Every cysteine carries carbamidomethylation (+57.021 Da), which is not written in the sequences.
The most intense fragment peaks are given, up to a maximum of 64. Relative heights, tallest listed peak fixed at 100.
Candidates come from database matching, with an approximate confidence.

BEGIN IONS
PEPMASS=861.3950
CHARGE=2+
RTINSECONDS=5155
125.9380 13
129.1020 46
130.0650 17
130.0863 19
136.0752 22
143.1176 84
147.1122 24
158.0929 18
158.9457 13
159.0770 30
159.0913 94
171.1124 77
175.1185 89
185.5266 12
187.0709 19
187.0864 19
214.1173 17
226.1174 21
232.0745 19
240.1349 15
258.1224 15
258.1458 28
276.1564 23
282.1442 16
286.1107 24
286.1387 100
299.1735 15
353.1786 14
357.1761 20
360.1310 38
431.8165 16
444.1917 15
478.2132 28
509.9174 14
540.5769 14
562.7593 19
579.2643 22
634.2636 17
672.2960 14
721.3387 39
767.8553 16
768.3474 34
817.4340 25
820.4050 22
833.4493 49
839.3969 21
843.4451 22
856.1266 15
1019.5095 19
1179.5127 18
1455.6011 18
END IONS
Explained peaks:
147.1122 y1 +K
276.1564 y2 +E
478.2132 y4 +SD
579.2643 y5 +T
721.3387 y7 +AA
820.4050 y8 +V
1019.5095 y10 +AQ
1179.5127 y11 +C
171.1124 b2 +AV
286.1387 b3 +D
357.1761 b4 +A
129.1020 y1-H2O
130.0863 y1-NH3
143.1176 a2
258.1458 a3
159.0770 DA-CO internal
187.0709 DA internal
232.0745 CA internal
258.1224 AW internal
299.1735 AQV internal
360.1310 CAQ internal
159.0913 imm. W
Proposed sequence: AVDAWCAQVAATSDEK (confident, 99%)
Molecular formula: C72H112N20O27S
Precursor mass error: +1.6 ppm
Intensity explained: 56%
Backbone bonds with an ion: 11 of 15
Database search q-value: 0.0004
Observed mass: 1720.775 Da
Order not shown by the fragments: A1-V2, A7-Q8, S13-D14

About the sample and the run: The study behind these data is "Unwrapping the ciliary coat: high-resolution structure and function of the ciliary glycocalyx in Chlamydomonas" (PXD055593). The biological material was derived from Chlamydomonas reinhardtii. Sample details: strain: M32; genotype: wild type; material: isolated cilia. The digestion used trypsin. Peptides were fragmented with HCD and the spectra were recorded on Q Exactive HF.